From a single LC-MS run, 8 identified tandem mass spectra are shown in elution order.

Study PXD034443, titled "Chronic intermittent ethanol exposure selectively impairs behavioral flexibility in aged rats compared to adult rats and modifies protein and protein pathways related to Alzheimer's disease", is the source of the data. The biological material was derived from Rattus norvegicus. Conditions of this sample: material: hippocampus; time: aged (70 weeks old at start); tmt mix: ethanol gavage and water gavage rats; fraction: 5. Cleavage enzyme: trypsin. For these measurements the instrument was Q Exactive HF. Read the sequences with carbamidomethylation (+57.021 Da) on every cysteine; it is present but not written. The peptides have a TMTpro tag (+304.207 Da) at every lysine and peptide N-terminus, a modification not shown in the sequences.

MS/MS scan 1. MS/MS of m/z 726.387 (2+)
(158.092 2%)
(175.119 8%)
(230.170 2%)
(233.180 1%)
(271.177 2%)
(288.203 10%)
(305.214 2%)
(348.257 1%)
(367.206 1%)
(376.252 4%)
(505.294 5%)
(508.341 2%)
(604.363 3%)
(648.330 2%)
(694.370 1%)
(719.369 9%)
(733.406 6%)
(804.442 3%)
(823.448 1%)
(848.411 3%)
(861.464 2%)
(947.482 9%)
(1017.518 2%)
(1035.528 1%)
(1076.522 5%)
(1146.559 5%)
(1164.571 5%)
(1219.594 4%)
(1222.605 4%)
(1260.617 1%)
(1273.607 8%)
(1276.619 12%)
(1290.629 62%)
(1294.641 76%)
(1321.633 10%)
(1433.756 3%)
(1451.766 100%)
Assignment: AEVEAGSSELR - 0.99
Modified residues: only the fixed ones
Explained intensity: 50%
Species: Rattus norvegicus
Neutral mass: 1450.759 Da
Order taken from the database: none
Fragment matches: {"y1-NH3": 158.092, "y1": 175.119, "y2-NH3": 271.177, "y2": 288.203, "tag ion": 305.214, "a1": 348.257, "b1": 376.252, "b2": 505.294, "b3": 604.363, "y6": 648.330, "y7": 719.369, "b4": 733.406, "b5": 804.442, "y8": 848.411, "b6": 861.464, "y9": 947.482, "b8-H2O": 1017.518, "b8": 1035.528, "y10": 1076.522, "b9-H2O": 1146.559, "b9": 1164.571, "precursor": 1451.766}

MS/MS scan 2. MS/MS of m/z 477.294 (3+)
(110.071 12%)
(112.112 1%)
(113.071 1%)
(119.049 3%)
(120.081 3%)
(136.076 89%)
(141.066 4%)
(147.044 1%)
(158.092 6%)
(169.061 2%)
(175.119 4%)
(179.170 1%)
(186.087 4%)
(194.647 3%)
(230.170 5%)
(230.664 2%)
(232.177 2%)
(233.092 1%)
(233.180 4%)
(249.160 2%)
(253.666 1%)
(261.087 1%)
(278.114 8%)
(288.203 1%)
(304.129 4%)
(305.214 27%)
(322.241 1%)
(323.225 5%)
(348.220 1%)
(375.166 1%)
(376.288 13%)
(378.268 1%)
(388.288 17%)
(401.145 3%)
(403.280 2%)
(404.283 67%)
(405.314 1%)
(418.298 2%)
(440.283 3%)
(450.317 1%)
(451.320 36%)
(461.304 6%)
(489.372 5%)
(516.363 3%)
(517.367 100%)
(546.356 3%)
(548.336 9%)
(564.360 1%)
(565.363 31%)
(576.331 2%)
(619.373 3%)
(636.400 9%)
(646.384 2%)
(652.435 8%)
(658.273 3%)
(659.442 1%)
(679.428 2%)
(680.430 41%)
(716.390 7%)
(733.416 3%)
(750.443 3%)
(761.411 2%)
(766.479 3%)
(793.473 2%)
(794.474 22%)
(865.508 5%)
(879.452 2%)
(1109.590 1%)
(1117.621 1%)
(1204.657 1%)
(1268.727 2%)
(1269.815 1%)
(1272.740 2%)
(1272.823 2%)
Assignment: VLYNANK - 0.99
Modified residues: only the fixed ones
Explained intensity: 77%
Species: Rattus norvegicus
Neutral mass: 1428.860 Da
Order taken from the database: none
Fragment matches: {"immonium Y": 136.076, "internal NA-CO": 158.092, "internal NA": 186.087, "internal YN": 278.114, "tag ion": 305.214, "a1": 376.288, "b1": 404.283, "y1": 451.320, "a2": 489.372, "b2": 517.367, "y2-NH3": 548.336, "y2": 565.363, "y3-NH3": 619.373, "y3": 636.400, "a3": 652.435, "b3": 680.430, "y4-NH3": 733.416, "y4": 750.443, "a4": 766.479, "b4": 794.474, "b5": 865.508}

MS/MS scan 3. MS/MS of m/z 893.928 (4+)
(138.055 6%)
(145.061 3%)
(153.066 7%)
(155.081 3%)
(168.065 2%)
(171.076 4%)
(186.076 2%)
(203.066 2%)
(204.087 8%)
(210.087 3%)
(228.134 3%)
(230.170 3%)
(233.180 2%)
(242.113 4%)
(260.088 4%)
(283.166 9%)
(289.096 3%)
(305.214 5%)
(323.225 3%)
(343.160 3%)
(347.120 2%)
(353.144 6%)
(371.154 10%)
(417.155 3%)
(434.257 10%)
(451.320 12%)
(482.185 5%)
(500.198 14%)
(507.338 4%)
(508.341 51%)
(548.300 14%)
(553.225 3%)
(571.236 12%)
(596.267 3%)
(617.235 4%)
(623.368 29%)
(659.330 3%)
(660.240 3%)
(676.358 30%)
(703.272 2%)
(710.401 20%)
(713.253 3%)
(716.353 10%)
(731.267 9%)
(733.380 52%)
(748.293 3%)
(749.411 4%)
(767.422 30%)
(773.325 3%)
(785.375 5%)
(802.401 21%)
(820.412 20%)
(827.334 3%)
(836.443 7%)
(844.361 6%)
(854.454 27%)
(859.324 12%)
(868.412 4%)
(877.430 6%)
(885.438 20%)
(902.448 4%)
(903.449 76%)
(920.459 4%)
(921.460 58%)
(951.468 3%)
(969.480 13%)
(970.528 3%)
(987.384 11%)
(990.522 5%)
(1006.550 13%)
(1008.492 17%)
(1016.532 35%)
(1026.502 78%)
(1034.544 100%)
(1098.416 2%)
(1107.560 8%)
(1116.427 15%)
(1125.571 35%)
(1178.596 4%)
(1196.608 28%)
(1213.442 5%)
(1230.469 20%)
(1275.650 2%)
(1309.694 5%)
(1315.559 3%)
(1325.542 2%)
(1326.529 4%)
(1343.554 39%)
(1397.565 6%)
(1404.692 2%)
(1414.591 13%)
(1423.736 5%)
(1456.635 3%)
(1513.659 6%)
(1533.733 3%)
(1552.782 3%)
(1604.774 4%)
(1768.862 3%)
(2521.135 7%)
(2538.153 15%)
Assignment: ENQGSTLPGSEEACQQENLAVGDSGSDGK - 0.99
Modified residues: only the fixed ones
Explained intensity: 74%
Neutral mass: 3571.683 Da
Order taken from the database: P8-S10, C14-Q16
Fragment matches: {"internal GS": 145.061, "internal PG": 155.081, "internal DS": 203.066, "internal NL": 228.134, "internal PGS": 242.113, "internal GDS": 260.088, "internal CQ": 289.096, "tag ion": 305.214, "internal AVGD": 343.160, "internal DSGS": 347.120, "internal PGSE": 371.154, "internal CQQ": 417.155, "b1": 434.257, "y1": 451.320, "internal PGSEE": 500.198, "y2": 508.341, "b2": 548.300, "internal PGSEEA": 571.236, "y3": 623.368, "b3-NH3": 659.330, "b3": 676.358, "y4": 710.401, "b4-NH3": 716.353, "b4": 733.380, "y5-H2O": 749.411, "y5": 767.422, "b5-H2O": 802.401, "b5": 820.412, "y6-H2O": 836.443, "y6": 854.454, "b6-H2O": 903.449, "b6": 921.460, "y7-H2O": 951.468, "y7": 969.480, "a7": 1006.550, "y8-H2O": 1008.492, "b7-H2O": 1016.532, "y8": 1026.502, "b7": 1034.544, "y9-H2O": 1107.560, "y9": 1125.571, "y10-H2O": 1178.596, "y10": 1196.608, "b10": 1275.650, "y11": 1309.694, "b11": 1404.692, "y12": 1423.736, "b12": 1533.733, "y13": 1552.782, "b13": 1604.774, "y22-H2O": 2521.135}

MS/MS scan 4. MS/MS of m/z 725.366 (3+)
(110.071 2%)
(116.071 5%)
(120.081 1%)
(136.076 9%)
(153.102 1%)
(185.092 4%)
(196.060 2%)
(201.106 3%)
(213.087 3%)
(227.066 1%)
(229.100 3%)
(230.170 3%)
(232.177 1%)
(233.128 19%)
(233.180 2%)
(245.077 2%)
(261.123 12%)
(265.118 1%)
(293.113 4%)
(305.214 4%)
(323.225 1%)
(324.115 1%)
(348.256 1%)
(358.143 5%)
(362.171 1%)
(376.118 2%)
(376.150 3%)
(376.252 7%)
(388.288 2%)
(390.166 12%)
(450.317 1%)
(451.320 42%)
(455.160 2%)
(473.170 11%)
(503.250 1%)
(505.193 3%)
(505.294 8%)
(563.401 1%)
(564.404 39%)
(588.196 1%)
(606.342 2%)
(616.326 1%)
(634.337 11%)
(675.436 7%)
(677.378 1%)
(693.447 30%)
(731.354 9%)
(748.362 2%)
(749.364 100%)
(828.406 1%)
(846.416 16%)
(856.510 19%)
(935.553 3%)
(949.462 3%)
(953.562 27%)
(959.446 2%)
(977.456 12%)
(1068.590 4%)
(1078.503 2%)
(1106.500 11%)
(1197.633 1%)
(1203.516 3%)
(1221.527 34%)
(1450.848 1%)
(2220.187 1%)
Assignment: AEEDPMEDPYELK - 0.99
Modified residues: only the fixed ones
Explained intensity: 93%
Species: Rattus norvegicus
Neutral mass: 2173.076 Da
Order taken from the database: none
Fragment matches: {"immonium Y": 136.076, "internal DP-CO": 185.092, "internal PM-CO": 201.106, "internal DP": 213.087, "internal ED-H2O": 227.066, "internal PM": 229.100, "internal PY-CO": 233.128, "internal ED": 245.077, "internal PY": 261.123, "internal YE-CO": 265.118, "internal YE": 293.113, "tag ion": 305.214, "a1": 348.256, "internal PME": 358.143, "internal MED": 376.118, "internal DPY": 376.150, "b1": 376.252, "internal PYE": 390.166, "y1": 451.320, "internal EDPM": 473.170, "internal PYEL": 503.250, "internal EDPY": 505.193, "b2": 505.294, "y2": 564.404, "a3": 606.342, "b3-H2O": 616.326, "b3": 634.337, "y3-H2O": 675.436, "y3": 693.447, "b4-H2O": 731.354, "b4": 749.364, "b5-H2O": 828.406, "b5": 846.416, "y4": 856.510, "y5-H2O": 935.553, "a6": 949.462, "y5": 953.562, "b6-H2O": 959.446, "b6": 977.456, "y6": 1068.590, "a7": 1078.503, "b7": 1106.500, "y7": 1197.633, "b8-H2O": 1203.516, "b8": 1221.527}

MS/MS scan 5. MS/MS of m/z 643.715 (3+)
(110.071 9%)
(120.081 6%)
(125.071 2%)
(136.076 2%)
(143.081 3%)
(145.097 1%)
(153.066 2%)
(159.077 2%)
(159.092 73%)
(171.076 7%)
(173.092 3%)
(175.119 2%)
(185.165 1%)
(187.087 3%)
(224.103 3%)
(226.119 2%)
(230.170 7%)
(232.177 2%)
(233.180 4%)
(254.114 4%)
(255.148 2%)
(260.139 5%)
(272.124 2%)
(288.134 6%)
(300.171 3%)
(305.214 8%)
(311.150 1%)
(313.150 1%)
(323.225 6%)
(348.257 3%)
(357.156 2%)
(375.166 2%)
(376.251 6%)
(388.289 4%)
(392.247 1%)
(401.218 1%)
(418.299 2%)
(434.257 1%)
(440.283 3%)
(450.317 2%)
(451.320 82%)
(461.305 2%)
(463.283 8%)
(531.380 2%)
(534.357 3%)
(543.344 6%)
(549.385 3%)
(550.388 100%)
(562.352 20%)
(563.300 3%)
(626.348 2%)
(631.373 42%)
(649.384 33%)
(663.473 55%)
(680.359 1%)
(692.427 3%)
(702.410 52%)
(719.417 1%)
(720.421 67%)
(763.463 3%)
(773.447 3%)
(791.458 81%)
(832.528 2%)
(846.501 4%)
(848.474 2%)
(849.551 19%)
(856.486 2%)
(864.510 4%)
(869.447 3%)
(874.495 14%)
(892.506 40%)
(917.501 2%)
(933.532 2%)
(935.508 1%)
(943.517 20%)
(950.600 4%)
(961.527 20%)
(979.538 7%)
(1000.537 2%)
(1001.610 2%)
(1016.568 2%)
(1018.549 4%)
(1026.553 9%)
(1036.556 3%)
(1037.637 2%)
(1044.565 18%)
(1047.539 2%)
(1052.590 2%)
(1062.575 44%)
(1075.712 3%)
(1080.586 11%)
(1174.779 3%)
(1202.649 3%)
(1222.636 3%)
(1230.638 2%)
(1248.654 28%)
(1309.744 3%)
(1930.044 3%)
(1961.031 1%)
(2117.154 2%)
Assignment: ASVSAATSTWLVK - 0.99
Modified residues: only the fixed ones
Explained intensity: 81%
Neutral mass: 1928.123 Da
Order taken from the database: none
Fragment matches: {"internal AA": 143.081, "internal AT-CO": 145.097, "internal SA": 159.077, "immonium W": 159.092, "internal AT": 173.092, "internal TW-CO": 260.139, "internal TW": 288.134, "internal WL": 300.171, "tag ion": 305.214, "a1": 348.257, "internal STW-H2O": 357.156, "internal STW": 375.166, "b1": 376.251, "internal TWL": 401.218, "y1": 451.320, "b2": 463.283, "a3": 534.357, "y2": 550.388, "b3": 562.352, "b4-H2O": 631.373, "b4": 649.384, "y3": 663.473, "a5": 692.427, "b5-H2O": 702.410, "b5": 720.421, "a6": 763.463, "b6-H2O": 773.447, "b6": 791.458, "y4-NH3": 832.528, "y4": 849.551, "a7": 864.510, "b7-H2O": 874.495, "b7": 892.506, "y5": 950.600, "b8-H2O": 961.527, "b8": 979.538, "y6": 1037.637, "a9": 1052.590, "b9-H2O": 1062.575, "b9": 1080.586, "b10-H2O": 1248.654}

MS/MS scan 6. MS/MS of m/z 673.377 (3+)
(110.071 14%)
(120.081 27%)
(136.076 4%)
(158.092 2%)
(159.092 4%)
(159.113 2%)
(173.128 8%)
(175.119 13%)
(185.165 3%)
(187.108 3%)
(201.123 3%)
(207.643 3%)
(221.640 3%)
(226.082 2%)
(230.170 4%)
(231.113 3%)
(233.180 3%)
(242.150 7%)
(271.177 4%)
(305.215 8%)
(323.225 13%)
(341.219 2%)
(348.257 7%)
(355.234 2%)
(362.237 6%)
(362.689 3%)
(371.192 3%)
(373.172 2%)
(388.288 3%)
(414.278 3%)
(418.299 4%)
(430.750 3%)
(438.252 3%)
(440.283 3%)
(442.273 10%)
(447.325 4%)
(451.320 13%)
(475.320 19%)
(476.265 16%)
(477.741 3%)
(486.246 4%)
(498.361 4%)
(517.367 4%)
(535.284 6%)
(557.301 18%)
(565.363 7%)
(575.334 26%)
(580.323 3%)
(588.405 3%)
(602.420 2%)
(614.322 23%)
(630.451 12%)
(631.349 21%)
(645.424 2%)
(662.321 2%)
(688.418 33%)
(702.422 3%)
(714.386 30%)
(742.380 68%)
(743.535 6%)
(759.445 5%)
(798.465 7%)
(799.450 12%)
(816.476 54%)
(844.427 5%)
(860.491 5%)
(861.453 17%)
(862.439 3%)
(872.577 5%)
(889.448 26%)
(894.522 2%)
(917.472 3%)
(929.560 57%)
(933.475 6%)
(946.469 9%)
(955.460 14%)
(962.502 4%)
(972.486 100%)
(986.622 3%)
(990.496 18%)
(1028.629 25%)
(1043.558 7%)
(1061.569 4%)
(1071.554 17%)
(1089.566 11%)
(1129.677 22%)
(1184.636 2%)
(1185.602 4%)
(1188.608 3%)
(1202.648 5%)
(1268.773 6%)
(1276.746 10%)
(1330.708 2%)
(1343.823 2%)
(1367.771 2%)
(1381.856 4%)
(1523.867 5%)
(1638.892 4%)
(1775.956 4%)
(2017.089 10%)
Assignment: HDGQFTVIQLVGMLR - 0.99
Modified residues: only the fixed ones
Explained intensity: 69%
Species: Rattus norvegicus
Neutral mass: 2017.109 Da
Order taken from the database: G12-L14
Fragment matches: {"immonium H": 110.071, "immonium F": 120.081, "y1-NH3": 158.092, "internal TV-CO": 173.128, "y1": 175.119, "internal TV": 201.123, "b1++": 221.640, "internal IQ": 242.150, "y2-NH3": 271.177, "tag ion": 305.215, "internal VIQ": 341.219, "internal IQL": 355.234, "b4-H2O++": 362.689, "a1": 414.278, "b1": 442.273, "y4": 476.265, "b2": 557.301, "y5": 575.334, "b3": 614.322, "y6": 688.418, "a4": 714.386, "b4": 742.380, "y7-NH3": 799.450, "y7": 816.476, "a5": 861.453, "b5": 889.448, "y8": 929.560, "a6": 962.502, "b6-H2O": 972.486, "b6": 990.496, "y9": 1028.629, "a7": 1061.569, "b7-H2O": 1071.554, "b7": 1089.566, "y10": 1129.677, "b8-H2O": 1184.636, "b8": 1202.648, "y11": 1276.746, "b9": 1330.708}

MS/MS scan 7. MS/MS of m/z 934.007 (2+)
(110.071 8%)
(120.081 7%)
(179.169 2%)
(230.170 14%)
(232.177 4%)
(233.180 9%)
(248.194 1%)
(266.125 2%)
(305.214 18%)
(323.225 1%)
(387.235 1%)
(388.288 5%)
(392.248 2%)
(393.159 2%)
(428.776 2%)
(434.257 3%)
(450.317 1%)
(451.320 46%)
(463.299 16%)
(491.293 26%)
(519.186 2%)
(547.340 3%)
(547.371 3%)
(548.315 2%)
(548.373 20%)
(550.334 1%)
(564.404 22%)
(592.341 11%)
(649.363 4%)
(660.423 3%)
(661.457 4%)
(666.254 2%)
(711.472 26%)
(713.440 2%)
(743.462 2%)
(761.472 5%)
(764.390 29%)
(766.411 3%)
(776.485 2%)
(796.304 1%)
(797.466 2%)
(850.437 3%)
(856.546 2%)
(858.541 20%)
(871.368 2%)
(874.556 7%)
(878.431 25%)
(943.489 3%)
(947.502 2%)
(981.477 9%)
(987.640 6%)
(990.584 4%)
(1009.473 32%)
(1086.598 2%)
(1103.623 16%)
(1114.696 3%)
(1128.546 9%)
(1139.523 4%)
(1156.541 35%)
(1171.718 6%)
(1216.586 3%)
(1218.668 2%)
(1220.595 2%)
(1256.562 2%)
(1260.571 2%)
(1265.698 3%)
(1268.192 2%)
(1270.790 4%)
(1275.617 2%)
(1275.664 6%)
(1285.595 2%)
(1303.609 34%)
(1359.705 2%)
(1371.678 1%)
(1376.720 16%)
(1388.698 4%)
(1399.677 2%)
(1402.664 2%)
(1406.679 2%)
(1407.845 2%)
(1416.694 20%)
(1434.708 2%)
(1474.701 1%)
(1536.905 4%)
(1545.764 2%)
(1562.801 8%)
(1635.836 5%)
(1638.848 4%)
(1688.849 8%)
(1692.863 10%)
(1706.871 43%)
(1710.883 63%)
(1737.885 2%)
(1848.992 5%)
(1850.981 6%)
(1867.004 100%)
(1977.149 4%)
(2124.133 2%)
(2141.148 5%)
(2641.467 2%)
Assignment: WTGDNMFFIK - 0.99
Modified residues: only the fixed ones
Explained intensity: 61%
Species: Rattus norvegicus
Neutral mass: 1865.999 Da
Order taken from the database: none
Fragment matches: {"immonium F": 120.081, "tag ion": 305.214, "internal NMF": 393.159, "y1": 451.320, "a1": 463.299, "b1": 491.293, "y2": 564.404, "b2": 592.341, "b3": 649.363, "y3": 711.472, "b4": 764.390, "a5": 850.437, "y4": 858.541, "b5": 878.431, "a6": 981.477, "b6": 1009.473, "y6-NH3": 1086.598, "y6": 1103.623, "a7": 1128.546, "b7-NH3": 1139.523, "b7": 1156.541, "a8": 1275.617, "y8": 1275.664, "b8-H2O": 1285.595, "b8": 1303.609, "y9-NH3": 1359.705, "y9": 1376.720, "a9": 1388.698, "b9-NH3": 1399.677, "b9": 1416.694, "precursor": 1867.004}
Probable second peptide in the scan: EILTLLQGVHQGTGFQDIPK, 3+, precursor 934.87. Ions: b2 547.340, y2 548.373, b3 660.423, y3 661.457, b4 761.472, y4 776.485, b5 874.556, b6 987.640, b11 1536.905

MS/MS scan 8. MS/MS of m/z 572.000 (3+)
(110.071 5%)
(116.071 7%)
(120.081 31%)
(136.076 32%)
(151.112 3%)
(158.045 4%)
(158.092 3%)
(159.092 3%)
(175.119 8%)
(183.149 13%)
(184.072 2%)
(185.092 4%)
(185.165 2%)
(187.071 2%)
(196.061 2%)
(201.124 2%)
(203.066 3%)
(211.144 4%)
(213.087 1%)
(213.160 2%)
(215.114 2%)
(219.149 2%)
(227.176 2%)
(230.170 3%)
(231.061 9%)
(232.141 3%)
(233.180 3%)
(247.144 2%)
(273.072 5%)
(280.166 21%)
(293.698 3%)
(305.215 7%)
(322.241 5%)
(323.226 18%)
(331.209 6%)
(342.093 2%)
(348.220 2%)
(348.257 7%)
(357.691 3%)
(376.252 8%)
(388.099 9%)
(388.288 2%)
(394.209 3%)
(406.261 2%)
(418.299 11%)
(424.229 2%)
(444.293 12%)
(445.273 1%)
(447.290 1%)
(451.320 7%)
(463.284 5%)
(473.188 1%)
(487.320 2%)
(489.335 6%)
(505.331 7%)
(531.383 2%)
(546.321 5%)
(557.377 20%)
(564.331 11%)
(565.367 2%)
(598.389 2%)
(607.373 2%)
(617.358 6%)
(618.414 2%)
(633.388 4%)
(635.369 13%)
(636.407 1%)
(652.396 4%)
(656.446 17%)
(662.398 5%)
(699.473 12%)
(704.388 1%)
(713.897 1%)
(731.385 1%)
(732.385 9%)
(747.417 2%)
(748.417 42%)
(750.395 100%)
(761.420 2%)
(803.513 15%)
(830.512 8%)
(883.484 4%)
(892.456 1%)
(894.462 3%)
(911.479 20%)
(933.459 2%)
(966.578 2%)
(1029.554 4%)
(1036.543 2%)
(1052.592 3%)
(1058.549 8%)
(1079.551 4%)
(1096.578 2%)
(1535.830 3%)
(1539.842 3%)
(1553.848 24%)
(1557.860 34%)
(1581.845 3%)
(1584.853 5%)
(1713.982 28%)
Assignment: LSQDYFVLLVGR - 0.99
Modified residues: only the fixed ones
Explained intensity: 38%
Neutral mass: 1712.978 Da
Order taken from the database: none
Fragment matches: {"immonium F": 120.081, "immonium Y": 136.076, "y1-NH3": 158.092, "y1": 175.119, "y2-NH3": 215.114, "y2": 232.141, "tag ion": 305.215, "y3": 331.209, "b1": 418.299, "y4": 444.293, "b2-H2O": 487.320, "b2": 505.331, "y5": 557.377, "b3": 633.388, "y6": 656.446, "b4-NH3": 731.385, "b4": 748.417, "y7": 803.513, "a5": 883.484, "b5": 911.479, "y8": 966.578, "b6": 1058.549, "precursor": 1713.982}